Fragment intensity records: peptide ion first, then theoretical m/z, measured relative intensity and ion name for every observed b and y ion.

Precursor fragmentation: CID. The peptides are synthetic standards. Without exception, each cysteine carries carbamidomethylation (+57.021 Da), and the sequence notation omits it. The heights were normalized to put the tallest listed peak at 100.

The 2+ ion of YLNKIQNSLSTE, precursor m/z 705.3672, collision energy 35
249.108 [38] (y2)
277.155 [12] (b2)
336.140 [23] (y3)
391.198 [10] (b3)
449.224 [8] (y4)
481.259 [3] (b8^2+)
519.293 [33] (b4)
536.256 [22] (y5)
537.801 [11] (b9^2+)
567.293 [12] (y10^2+)
581.317 [10] (b10^2+)
623.836 [10] (y11^2+)
631.841 [19] (b11^2+)
632.377 [62] (b5)
650.299 [45] (y6)
760.435 [86] (b6)
778.358 [45] (y7)
874.478 [40] (b7)
891.442 [25] (y8)
961.510 [23] (b8)
1019.537 [8] (y9)
1074.594 [100] (b9)
1133.580 [34] (y10)
1161.626 [44] (b10)
1262.674 [3] (b11)

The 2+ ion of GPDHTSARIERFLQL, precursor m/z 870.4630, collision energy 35
610.810 [2] (b11^2+)
667.383 [1] (y11^2+)
676.414 [6] (y5)
684.344 [1] (b12^2+)
735.912 [100] (y12^2+)
740.886 [2] (b13^2+)
793.426 [11] (y13^2+)
805.457 [10] (y6)
822.385 [3] (b8)
918.541 [2] (y7)
1064.512 [4] (b10)

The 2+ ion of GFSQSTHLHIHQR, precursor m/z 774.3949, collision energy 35
292.129 [2] (b3)
303.178 [11] (y2)
402.235 [2] (y6^2+)
440.236 [58] (y3)
470.765 [3] (y7^2+)
507.220 [1] (b5)
521.289 [4] (y8^2+)
553.320 [44] (y4)
554.780 [7] (b10^2+)
564.805 [14] (y9^2+)
608.267 [1] (b6)
623.310 [1] (b11^2+)
628.834 [12] (y10^2+)
672.350 [39] (y11^2+)
687.339 [4] (b12^2+)
690.379 [100] (y5)
745.326 [25] (b7)
803.464 [48] (y6)
858.410 [50] (b8)
940.522 [43] (y7)
995.469 [36] (b9)
1041.570 [20] (y8)
1108.553 [56] (b10)
1128.602 [19] (y9)
1245.612 [20] (b11)
1256.661 [2] (y10)
1343.693 [2] (y11)
1373.671 [15] (b12)

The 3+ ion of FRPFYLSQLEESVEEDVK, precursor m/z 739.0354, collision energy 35
246.181 [6] (y2)
304.177 [7] (b2)
361.208 [11] (y3)
412.726 [4] (b6^2+)
456.242 [6] (b7^2+)
467.722 [2] (y8^2+)
490.251 [27] (y4)
520.272 [29] (b8^2+)
532.243 [5] (y9^2+)
548.298 [3] (b4)
576.814 [96] (b9^2+)
588.785 [7] (y10^2+)
619.293 [66] (y5)
641.335 [89] (b10^2+)
652.814 [9] (y11^2+)
696.330 [15] (y12^2+)
705.856 [100] (b11^2+)
711.361 [27] (b5)
718.362 [39] (y6)
749.372 [26] (b12^2+)
752.872 [3] (y13^2+)
798.906 [42] (b13^2+)
805.394 [58] (y7)
824.445 [18] (b6)
834.404 [2] (y14^2+)
863.428 [61] (b14^2+)
911.477 [9] (b7)
927.949 [36] (b15^2+)
934.436 [53] (y8)
956.465 [12] (y16^2+)
985.463 [32] (b16^2+)
1034.997 [89] (b17^2+)
1039.536 [21] (b8)
1063.479 [55] (y9)
1152.620 [10] (b9)
1176.563 [16] (y10)
1281.663 [4] (b10)
1304.622 [2] (y11)
1391.654 [2] (y12)

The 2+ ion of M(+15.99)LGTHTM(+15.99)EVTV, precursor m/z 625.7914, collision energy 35
219.134 [19] (y2)
261.127 [2] (b2)
318.202 [2] (y3)
447.245 [1] (y4)
467.194 [5] (b8^2+)
495.732 [2] (y9^2+)
516.728 [23] (b9^2+)
552.274 [1] (y10^2+)
567.252 [100] (b10^2+)
594.280 [8] (y5)
804.338 [3] (b7)
933.435 [7] (y8)
990.456 [3] (y9)
1032.449 [45] (b9)

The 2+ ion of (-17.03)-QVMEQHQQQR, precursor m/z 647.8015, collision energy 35
303.178 [14] (y2)
342.148 [17] (b3)
348.680 [12] (y5^2+)
412.710 [16] (y6^2+)
431.236 [44] (y3)
432.687 [7] (b7^2+)
471.191 [9] (b4)
477.231 [10] (y7^2+)
542.751 [42] (y8^2+)
559.295 [92] (y4)
560.746 [23] (b9^2+)
599.249 [3] (b5)
696.354 [100] (y5)
736.308 [31] (b6)
824.412 [32] (y6)
864.367 [34] (b7)
953.455 [11] (y7)
992.425 [15] (b8)
1120.484 [12] (b9)

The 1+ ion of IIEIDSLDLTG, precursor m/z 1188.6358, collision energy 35
469.302 [3] (b4)
584.329 [5] (b5)
605.314 [2] (y6)
671.361 [12] (b6)
720.341 [3] (y7)
784.445 [25] (b7)
833.425 [6] (y8)
899.472 [77] (b8)
962.468 [7] (y9)
1012.556 [100] (b9)
1113.604 [93] (b10)